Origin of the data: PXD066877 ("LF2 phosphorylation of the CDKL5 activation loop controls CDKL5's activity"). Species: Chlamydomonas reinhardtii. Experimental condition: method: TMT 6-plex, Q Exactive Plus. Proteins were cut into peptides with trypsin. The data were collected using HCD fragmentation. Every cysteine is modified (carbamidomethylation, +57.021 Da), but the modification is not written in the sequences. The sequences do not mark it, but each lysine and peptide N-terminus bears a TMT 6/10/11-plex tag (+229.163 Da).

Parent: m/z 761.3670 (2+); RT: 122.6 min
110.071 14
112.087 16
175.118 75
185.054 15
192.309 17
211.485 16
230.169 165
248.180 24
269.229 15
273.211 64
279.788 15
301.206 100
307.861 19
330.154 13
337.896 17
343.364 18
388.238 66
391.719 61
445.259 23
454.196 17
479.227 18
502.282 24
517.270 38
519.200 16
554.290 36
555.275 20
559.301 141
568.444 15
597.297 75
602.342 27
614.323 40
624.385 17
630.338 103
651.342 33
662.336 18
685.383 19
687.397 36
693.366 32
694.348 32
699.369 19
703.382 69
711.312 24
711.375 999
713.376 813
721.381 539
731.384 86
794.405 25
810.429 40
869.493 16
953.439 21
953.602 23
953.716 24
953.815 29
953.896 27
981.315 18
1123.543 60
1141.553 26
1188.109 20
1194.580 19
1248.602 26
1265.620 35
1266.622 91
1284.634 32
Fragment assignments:
- 175.12: y1
- 517.27: y5
- 614.32: y6
- 711.38: y7
- 301.21: b1
- 388.24: b2
- 445.26: b3
- 502.28: b4
- 559.30: b5
- 630.34: b6
- 597.30: y6-17
- 693.37: y7-18
- 694.35: y7-17
- 794.41: y8-98
- 1123.54: y13-98
- 713.38: b7-98
- 810.43: b8-98
- 273.21: a1
- 602.34: a6
- 112.09: imm. R-17
- 230.17: tag ion
Potential peptides:
#1 ASGGGAT(ph)PPPGSTR - near certain, 99%
PTMs: phosphorylation on T7 | Calculated mass: 1520.7187 Da | Precursor mass error: +0.5 ppm | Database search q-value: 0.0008